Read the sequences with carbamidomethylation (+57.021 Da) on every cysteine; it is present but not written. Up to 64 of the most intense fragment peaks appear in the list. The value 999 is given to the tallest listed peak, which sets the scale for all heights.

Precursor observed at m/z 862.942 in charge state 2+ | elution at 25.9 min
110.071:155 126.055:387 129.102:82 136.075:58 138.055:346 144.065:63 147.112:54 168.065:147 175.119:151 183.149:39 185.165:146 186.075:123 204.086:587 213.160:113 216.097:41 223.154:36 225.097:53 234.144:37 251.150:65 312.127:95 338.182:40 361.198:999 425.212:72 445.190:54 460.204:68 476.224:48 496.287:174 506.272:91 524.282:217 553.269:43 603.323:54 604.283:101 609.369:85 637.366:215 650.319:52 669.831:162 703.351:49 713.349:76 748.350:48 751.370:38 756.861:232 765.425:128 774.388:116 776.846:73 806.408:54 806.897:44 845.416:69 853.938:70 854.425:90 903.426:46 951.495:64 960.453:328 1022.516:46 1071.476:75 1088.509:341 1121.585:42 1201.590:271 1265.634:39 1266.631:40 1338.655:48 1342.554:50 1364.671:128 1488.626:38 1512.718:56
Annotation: y2+ at 361.198, y9+ at 1088.509, y8+ at 960.453, y10+ at 1201.590, y13++ at 756.861, b5+ at 524.282, b6+ at 637.366, a5+ at 496.287, y11++ at 669.831, immonium H at 110.071, y1+ at 175.119, a2+ at 185.165, b7+ at 765.425, b13+ at 1364.671, y6+ at 774.388, b2+ at 213.160, y4+ at 604.283, internal-SSH at 312.127, b5-H2O+ at 506.272, parent-NH3++ at 854.425, a6+ at 609.369, y12++ at 713.349, y9-NH3+ at 1071.476, internal-SSHL at 425.212, parent-H2O++ at 853.938, internal-HL at 251.150, b9+ at 951.495, y13+ at 1512.718, internal-SH at 225.097, y5+ at 703.351, y11+ at 1338.655, y3+ at 476.224, y13-NH3++ at 748.350, y7+ at 903.426, b10+ at 1022.516, b11+ at 1121.585, internal-SHL at 338.182, internal-HL-CO at 223.154
Proposed sequence: IVSSHLQGEAVQDWR
Posterior probability: 99%
Mods: none
Chemical formula: C75H117N23O24
Explained intensity: 66%
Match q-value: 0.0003
Cleavage: one end was not made by the enzyme
Residues the ladder does not order: I1-V2

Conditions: Organism(s): Arabidopsis thaliana. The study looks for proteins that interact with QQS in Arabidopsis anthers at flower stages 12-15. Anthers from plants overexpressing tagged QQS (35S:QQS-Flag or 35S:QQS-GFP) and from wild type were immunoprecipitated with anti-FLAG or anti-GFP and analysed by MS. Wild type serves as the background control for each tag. Digest: trypsin. The instrument was LTQ, and the fragmentation method was HCD.